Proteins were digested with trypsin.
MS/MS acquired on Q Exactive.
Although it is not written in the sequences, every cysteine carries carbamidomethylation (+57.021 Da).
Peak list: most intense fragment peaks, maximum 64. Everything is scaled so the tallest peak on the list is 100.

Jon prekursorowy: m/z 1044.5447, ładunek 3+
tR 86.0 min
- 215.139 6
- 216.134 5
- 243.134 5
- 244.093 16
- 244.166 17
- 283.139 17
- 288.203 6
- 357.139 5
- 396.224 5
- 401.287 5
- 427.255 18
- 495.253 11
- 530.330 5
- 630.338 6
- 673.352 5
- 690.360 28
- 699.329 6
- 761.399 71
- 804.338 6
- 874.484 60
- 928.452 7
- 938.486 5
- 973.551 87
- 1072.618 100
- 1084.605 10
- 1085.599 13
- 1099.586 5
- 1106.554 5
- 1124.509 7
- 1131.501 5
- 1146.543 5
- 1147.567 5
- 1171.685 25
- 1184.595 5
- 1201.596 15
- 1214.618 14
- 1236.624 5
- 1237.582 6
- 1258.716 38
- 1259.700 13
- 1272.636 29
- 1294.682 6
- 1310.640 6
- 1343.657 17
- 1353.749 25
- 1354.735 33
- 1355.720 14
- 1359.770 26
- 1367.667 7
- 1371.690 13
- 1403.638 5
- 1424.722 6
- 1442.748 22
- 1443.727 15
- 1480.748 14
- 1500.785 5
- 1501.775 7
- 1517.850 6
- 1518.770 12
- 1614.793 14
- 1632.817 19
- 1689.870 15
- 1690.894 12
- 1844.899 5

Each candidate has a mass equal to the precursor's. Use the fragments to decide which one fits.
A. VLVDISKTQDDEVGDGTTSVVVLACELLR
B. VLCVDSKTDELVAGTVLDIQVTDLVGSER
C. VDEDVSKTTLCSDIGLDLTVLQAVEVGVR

The answer is A.

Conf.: secure, 99%
What each peak is:
* 215.14 = internal EL-CO
* 216.13 = internal SK
* 243.13 = internal EL
* 244.09 = internal QD
* 288.20 = y2
* 401.29 = y3
* 427.26 = b4
* 530.33 = y4
* 690.36 = y5
* 761.40 = y6
* 874.48 = y7
* 928.45 = b18-H2O^2
* 973.55 = y8
* 1072.62 = y9
* 1099.59 = b10
* 1171.69 = y10
* 1214.62 = b11
* 1258.72 = y11
* 1343.66 = b12
* 1359.77 = y12
* 1424.72 = b13-H2O
* 1442.75 = b13
* 1517.85 = y14
* 1614.79 = b15
* 1689.87 = y16